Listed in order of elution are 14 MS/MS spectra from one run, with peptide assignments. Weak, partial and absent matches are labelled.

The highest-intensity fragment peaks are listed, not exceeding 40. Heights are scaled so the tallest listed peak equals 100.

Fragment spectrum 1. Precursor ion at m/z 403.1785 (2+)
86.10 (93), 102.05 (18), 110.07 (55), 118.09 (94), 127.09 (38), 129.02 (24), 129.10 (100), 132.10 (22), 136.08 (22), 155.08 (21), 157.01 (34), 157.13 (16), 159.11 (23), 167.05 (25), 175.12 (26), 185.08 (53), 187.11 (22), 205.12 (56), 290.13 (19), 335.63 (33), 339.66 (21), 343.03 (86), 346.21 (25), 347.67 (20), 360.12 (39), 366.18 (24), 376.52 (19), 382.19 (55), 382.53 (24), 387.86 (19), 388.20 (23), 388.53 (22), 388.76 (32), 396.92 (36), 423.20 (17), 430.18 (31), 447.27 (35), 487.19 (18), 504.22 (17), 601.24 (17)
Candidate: GPM(ox)GAGNSV
Posterior probability: 99%
Mods: oxidation on M3
Neutral mass: 804.342 Da
Fragment ions:
y1 +V	118.09
y2 +S	205.12
b2 +GP	155.08
b5 +M(ox)GA	430.18
b6 +G	487.19
b7 +N	601.24
y2-H2O	187.11
b5-CH4SO	366.18
b6-CH4SO	423.20
a2	127.09

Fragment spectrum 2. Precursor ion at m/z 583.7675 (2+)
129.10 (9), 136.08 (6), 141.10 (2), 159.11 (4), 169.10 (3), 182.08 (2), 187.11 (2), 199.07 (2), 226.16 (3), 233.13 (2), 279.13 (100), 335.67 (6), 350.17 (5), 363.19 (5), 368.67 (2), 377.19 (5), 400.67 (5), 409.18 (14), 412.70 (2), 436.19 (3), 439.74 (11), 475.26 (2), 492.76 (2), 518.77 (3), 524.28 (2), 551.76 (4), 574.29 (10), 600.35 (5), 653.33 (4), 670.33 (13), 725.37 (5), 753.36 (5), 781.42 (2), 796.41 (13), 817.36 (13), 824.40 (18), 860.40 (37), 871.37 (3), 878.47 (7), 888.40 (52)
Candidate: AVRDNNM(ox)APY
Posterior probability: 90%
Mods: oxidation on M7
Neutral mass: 1165.520 Da
Fragment ions:
y1 +Y	182.08
y2 +P	279.13
y3 +A	350.17
b6	670.33
b6^2+	335.67
b7 +M(ox)	817.36
b7^2+	409.18
b8 +A	888.40
b7-CH4SO	753.36
b7-NH3^2+	400.67
b8-CH4SO	824.40
b8-NH3	871.37
b8-NH3^2+	436.19
a8	860.40
parent-CH4SO^2+	551.76
int(AP-CO)	141.10
int(AP)	169.10
imm(Y)	136.08

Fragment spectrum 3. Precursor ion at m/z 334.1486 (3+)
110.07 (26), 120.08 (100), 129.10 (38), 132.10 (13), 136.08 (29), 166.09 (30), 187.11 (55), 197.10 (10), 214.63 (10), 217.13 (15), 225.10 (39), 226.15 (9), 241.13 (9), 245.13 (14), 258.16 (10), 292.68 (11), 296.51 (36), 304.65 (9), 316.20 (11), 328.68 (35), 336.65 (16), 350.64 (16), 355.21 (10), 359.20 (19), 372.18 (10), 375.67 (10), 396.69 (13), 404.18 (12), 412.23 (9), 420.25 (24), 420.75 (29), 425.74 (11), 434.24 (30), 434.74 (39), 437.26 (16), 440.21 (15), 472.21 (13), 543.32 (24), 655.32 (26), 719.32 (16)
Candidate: GSHSM(ox)RYF
Posterior probability: 98%
Mods: oxidation on M5
Neutral mass: 999.424 Da
Fragment ions:
y1 +F	166.09
y5	719.32
y7^2+ +SH	472.21
b6^2+	336.65
y5-CH4SO	655.32
y7-CH4SO^2+	440.21
imm(H)	110.07
imm(F)	120.08
imm(Y)	136.08

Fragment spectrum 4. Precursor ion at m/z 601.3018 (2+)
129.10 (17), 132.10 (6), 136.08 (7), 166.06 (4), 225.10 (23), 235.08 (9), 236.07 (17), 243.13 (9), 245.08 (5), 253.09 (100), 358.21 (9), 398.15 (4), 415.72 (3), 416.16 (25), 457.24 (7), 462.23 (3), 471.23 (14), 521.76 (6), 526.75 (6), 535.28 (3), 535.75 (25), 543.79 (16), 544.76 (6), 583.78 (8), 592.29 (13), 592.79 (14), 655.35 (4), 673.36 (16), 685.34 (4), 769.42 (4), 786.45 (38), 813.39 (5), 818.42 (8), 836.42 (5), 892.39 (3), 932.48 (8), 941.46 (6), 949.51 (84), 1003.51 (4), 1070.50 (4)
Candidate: DHYLRQQEI
Posterior probability: 99%
Mods: none
Neutral mass: 1200.589 Da
Fragment ions:
y1 +I	132.10
y5	673.36
y6 +L	786.45
y7 +Y	949.51
y8^2+ +H	543.79
b2 +DH	253.09
b3 +Y	416.16
b5 +LR	685.34
b6 +Q	813.39
b7 +Q	941.46
b7^2+	471.23
b8 +E	1070.50
b8^2+	535.75
y2-H2O	243.13
y5-H2O	655.35
y6-NH3	769.42
y7-NH3	932.48
y8-NH3^2+	535.28
b2-H2O	235.08
b3-H2O	398.15
b7-H2O^2+	462.23
b8-H2O^2+	526.75
a2	225.10
parent-H2O^2+	592.29
parent-NH3^2+	592.79
imm(Y)	136.08

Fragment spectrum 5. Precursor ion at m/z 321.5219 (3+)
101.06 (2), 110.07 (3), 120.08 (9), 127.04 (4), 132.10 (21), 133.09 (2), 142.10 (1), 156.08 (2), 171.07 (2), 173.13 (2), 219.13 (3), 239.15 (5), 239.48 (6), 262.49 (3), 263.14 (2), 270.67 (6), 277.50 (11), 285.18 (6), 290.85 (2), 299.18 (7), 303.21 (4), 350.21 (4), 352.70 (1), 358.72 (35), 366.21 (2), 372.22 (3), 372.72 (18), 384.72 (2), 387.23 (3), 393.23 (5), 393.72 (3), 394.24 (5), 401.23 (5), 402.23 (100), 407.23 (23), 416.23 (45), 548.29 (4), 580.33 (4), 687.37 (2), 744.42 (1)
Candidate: VRAGRGFSL
Posterior probability: 98%
Mods: none
Neutral mass: 961.544 Da
Fragment ions:
y1 +L	132.10
y2 +S	219.13
b5^2+	270.67
b6^2+ +G	299.18
b7 +F	744.42
b7^2+	372.72
b8^2+ +S	416.23
b2-NH3	239.15
b2-NH3^2+	120.08
b6-NH3	580.33
b8-H2O^2+	407.23

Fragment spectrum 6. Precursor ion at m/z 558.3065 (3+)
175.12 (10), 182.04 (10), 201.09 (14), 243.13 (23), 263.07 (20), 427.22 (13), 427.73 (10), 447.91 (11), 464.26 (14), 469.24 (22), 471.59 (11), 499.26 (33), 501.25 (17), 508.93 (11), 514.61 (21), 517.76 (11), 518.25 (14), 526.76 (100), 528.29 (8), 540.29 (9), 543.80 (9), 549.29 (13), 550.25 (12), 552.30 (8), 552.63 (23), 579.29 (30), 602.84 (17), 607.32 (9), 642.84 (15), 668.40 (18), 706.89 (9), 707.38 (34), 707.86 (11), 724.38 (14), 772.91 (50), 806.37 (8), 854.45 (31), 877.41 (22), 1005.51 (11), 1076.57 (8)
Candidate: KPSELLKAEAHHAEL
Posterior probability: 99%
Mods: none
Neutral mass: 1671.898 Da
Fragment ions:
y4	469.24
y7 +EAH	806.37
y8 +A	877.41
y9 +K	1005.51
y13^2+	724.38
y14^2+ +P	772.91
b6	668.40
b11^2+	602.84
b13^2+ +HA	706.89
y2-H2O	243.13
parent-H2O^3+	552.30
parent-NH3^3+	552.63
int(PSEL)	427.22

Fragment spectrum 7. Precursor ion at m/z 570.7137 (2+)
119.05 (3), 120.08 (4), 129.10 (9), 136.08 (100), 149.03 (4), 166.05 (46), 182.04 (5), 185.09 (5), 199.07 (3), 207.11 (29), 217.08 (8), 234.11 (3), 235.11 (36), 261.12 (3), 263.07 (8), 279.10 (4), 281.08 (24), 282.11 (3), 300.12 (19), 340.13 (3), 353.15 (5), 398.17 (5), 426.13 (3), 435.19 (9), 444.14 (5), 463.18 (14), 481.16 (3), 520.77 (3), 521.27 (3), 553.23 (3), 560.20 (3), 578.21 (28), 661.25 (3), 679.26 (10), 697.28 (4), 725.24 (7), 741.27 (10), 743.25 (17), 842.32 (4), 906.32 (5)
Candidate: YAYPSDYDM(ox)
Posterior probability: 99%
Mods: oxidation on M9
Neutral mass: 1139.413 Da
Fragment ions:
y1 +M(ox)	166.05
y2 +D	281.08
y3 +Y	444.14
y6 +PSD	743.25
y7 +Y	906.32
b2 +YA	235.11
b3 +Y	398.17
b6 +PSD	697.28
y2-CH4SO	217.08
y2-H2O	263.07
y3-H2O	426.13
y6-CH4SO	679.26
y6-H2O	725.24
y7-CH4SO	842.32
a2	207.11
int(PS)	185.09
int(YP)	261.12
int(DY)	279.10
int(PSD-H2O)	282.11
int(PSD)	300.12
int(YPSD)	463.18
int(SDYD)	481.16
int(PSDYD)	578.21
imm(Y)	136.08

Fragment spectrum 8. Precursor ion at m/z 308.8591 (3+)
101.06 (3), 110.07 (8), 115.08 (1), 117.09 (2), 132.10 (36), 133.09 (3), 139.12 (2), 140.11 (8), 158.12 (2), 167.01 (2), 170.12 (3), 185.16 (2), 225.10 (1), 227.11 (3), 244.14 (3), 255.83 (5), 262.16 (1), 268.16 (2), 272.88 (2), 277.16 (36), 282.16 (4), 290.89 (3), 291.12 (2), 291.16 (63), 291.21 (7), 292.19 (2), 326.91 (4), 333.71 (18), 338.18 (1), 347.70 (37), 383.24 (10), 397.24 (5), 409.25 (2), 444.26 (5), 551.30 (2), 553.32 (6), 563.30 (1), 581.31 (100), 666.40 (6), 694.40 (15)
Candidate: SRISHLVL
Posterior probability: 99%
Mods: none
Neutral mass: 923.555 Da
Fragment ions:
y1 +L	132.10
b2 +SR	244.14
b4 +IS	444.26
b5 +H	581.31
b5^2+	291.16
b6 +L	694.40
b6^2+	347.70
b7^2+ +V	397.24
b2-NH3	227.11
b5-H2O	563.30
b5-H2O^2+	282.16
a5	553.32
a6	666.40
int(SH)	225.10
int(ISH)	338.18
imm(H)	110.07

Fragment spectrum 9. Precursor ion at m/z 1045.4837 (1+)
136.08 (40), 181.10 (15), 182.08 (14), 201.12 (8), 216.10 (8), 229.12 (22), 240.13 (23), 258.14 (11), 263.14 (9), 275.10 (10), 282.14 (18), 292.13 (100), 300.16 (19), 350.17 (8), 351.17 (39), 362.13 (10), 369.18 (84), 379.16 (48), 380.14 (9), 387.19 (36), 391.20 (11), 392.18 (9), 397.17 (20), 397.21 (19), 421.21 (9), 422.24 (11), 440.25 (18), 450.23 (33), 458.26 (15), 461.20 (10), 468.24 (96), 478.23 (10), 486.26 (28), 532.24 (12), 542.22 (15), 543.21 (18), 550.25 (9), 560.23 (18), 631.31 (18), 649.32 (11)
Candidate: EVASVYQSY
Posterior probability: 99%
Mods: none
Neutral mass: 1044.476 Da
Fragment ions:
y1 +Y	182.08
y3 +QS	397.17
y4 +Y	560.23
b2 +EV	229.12
b3 +A	300.16
b4 +S	387.19
b5 +V	486.26
b6 +Y	649.32
y3-H2O	379.16
y4-H2O	542.22
y4-NH3	543.21
b4-H2O	369.18
b5-H2O	468.24
b6-H2O	631.31
a2	201.12
a5	458.26
int(QS)	216.10
int(VAS-H2O)	240.13
int(VAS)	258.14
int(VY)	263.14
int(YQ)	292.13
int(SVY)	350.17
int(VYQ)	391.20
int(ASVY)	421.21
int(SVYQ)	478.23
imm(Y)	136.08

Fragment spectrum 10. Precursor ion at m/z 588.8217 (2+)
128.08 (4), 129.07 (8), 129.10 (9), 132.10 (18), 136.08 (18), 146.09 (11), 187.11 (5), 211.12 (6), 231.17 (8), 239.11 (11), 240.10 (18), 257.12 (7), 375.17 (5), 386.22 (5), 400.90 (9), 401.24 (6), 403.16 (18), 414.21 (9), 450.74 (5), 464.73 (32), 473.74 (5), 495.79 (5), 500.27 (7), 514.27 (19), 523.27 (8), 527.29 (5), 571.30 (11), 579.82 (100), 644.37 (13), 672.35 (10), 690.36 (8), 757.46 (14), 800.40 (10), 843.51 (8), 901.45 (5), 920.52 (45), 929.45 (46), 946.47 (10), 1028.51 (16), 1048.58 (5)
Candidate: QQYLRQEVL
Posterior probability: 99%
Mods: none
Neutral mass: 1175.629 Da
Fragment ions:
y1 +L	132.10
y2 +V	231.17
y5 +RQE	644.37
y6 +L	757.46
y7 +Y	920.52
y8 +Q	1048.58
b2 +QQ	257.12
b7	946.47
b7^2+	473.74
b8^2+ +V	523.27
b2-H2O	239.11
b2-NH3	240.10
b3-NH3	403.16
b5-NH3	672.35
b6-NH3	800.40
b7-NH3	929.45
b7-H2O^2+	464.73
b8-NH3	1028.51
b8-H2O^2+	514.27
parent-H2O^2+	579.82
int(RQE)	414.21
int(LRQE)	527.29
imm(Y)	136.08

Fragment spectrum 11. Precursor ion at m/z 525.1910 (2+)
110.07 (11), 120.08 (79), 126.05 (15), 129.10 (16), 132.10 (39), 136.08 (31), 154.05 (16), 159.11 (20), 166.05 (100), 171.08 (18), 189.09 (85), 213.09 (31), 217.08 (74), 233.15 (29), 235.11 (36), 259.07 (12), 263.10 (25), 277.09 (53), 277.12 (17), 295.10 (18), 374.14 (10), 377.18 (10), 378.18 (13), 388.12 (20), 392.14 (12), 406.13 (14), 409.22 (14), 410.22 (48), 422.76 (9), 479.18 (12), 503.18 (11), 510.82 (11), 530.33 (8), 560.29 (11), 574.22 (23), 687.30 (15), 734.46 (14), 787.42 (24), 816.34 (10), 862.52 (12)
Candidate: SEFDFEEM(ox)
Posterior probability: 99%
Mods: oxidation on M8
Neutral mass: 1048.367 Da
Fragment ions:
y1 +M(ox)	166.05
y2 +E	295.10
b2 +SE	217.08
b4 +FD	479.18
y2-H2O	277.09
y3-H2O	406.13
a2	189.09
int(FD-CO)	235.11
int(FD)	263.10
int(EF)	277.12
int(EFD-H2O)	374.14
int(EFD)	392.14
imm(F)	120.08

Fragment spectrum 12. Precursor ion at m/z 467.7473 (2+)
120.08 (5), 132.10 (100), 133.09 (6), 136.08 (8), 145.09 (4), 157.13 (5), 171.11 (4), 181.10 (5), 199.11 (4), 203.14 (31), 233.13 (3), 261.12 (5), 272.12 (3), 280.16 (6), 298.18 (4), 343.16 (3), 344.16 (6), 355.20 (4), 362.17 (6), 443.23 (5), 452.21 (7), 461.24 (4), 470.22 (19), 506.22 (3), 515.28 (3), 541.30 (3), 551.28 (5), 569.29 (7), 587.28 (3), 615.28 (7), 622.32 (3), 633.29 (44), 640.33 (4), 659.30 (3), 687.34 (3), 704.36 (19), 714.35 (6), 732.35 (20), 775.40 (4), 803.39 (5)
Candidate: YPTVGDVAL
Posterior probability: 75%
Also possible: TPYEAAVAL (25%)
More than one sequence is compatible with the scan.
Neutral mass: 933.480 Da
Fragment ions under the best match:
y1 +L	132.10
y2 +A	203.14
b2 +YP	261.12
b3 +T	362.17
b4 +V	461.24
b6 +GD	633.29
b7 +V	732.35
b8 +A	803.39
b3-H2O	344.16
b4-H2O	443.23
b6-H2O	615.28
b7-H2O	714.35
a2	233.13
a7	704.36
a8	775.40
int(VA)	171.11
int(PT-H2O)	181.10
int(PT)	199.11
int(VGD)	272.12
int(PTV-H2O)	280.16
int(PTV)	298.18
int(GDVA)	343.16
int(PTVG)	355.20
int(PTVGD)	470.22
int(PTVGDV)	569.29
imm(Y)	136.08

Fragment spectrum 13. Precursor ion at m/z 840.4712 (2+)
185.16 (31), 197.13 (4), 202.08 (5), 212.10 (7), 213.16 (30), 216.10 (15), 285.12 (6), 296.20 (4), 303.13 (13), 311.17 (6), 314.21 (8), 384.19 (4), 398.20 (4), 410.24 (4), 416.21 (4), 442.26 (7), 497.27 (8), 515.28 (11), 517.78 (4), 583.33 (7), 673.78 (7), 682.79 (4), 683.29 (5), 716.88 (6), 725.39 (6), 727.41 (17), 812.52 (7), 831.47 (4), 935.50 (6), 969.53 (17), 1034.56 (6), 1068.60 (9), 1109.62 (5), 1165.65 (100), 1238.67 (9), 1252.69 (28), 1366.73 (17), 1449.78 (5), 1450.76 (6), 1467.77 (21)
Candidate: VLTNSPVELREPNVL
Posterior probability: 99%
Mods: none
Neutral mass: 1678.928 Da
Fragment ions:
y4	442.26
y6 +RE	727.41
y8 +EL	969.53
y9 +V	1068.60
y10 +P	1165.65
y10^2+	583.33
y11 +S	1252.69
y12 +N	1366.73
y13 +T	1467.77
b2 +VL	213.16
b3 +T	314.21
b5 +NS	515.28
b10	1109.62
b11 +E	1238.67
b13^2+ +PN	725.39
y13-NH3	1450.76
b3-H2O	296.20
b4-H2O	410.24
b5-H2O	497.27
b13-NH3^2+	716.88
a2	185.16
parent-H2O^2+	831.47
int(PV)	197.13
int(NS)	202.08
int(PN)	212.10
int(TN)	216.10
int(TNS-H2O)	285.12
int(TNS)	303.13
int(PNV)	311.17
int(NSPV)	398.20
int(LTNS)	416.21

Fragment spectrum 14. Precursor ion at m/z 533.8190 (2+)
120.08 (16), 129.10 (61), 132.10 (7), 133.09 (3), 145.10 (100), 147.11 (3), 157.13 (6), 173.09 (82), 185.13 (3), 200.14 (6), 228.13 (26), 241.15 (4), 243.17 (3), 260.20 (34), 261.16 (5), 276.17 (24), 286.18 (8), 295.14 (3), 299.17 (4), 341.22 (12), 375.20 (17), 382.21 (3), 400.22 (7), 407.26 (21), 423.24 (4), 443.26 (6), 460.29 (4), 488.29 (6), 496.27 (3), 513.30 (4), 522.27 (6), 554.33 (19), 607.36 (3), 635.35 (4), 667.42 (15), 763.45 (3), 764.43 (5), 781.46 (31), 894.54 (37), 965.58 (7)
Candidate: TALNLFFKL
Posterior probability: 99%
Mods: none
Neutral mass: 1065.623 Da
Fragment ions:
y1 +L	132.10
y2 +K	260.20
y3 +F	407.26
y4 +F	554.33
y5 +L	667.42
y6 +N	781.46
y7 +L	894.54
y8 +A	965.58
b2 +TA	173.09
b3 +L	286.18
b4 +N	400.22
b5 +L	513.30
y2-NH3	243.17
y6-NH3	764.43
b4-H2O	382.21
b5-NH3	496.27
a2	145.10
int(AL-CO)	157.13
int(AL)	185.13
int(LN-CO)	200.14
int(LN)	228.13
int(LF)	261.16
int(FK)	276.17
int(FF)	295.14
int(ALN)	299.17
int(LNL)	341.22
int(NLF)	375.20
int(FFK)	423.24
int(LNLF)	488.29
int(NLFF)	522.27
imm(F)	120.08

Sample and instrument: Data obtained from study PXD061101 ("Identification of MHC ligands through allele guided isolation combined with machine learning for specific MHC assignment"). The sample material stems from Homo sapiens. W6/32 immunoprecipitation of MHC class I from CHAPS lysates, TFA elution, split onto C18 Sep-Pak with 5/20/35/50% ACN or sequential elution, C18 desalting; nanoLC (EASY-nLC 1200, C18-AQ, 44 min) on Orbitrap Exploris 480 / Q Exactive, DDA. The sample: strain: LP-1; material: cell line MHC class I immunopeptides; extract: 50% acetonitrile C18 elution. Enzyme field: none; sample not digested. Fragmented by HCD.